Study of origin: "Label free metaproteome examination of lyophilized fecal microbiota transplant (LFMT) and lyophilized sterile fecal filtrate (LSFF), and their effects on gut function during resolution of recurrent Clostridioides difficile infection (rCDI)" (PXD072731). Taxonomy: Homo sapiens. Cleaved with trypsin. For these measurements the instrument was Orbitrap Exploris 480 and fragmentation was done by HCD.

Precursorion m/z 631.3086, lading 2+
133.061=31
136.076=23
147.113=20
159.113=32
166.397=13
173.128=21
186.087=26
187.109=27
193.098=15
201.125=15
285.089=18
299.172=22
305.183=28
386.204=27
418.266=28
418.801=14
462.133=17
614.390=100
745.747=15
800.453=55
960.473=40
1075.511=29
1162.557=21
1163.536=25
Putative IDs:
#1 VSDC(cam)GEPVLGTK - 99%
Calculated monoisotopic mass: 1260.6020 Da
Order taken from the database: V1-S2, D3-C4, G5-E6, P7-V8, G10-T11
What each peak is:
- 147.11: y1
- 305.18: y3
- 418.27: y4
- 614.39: y6
- 800.45: y8
- 1075.51: y10
- 187.11: b2
- 159.11: a2
- 462.13: internal-DC(cam)GE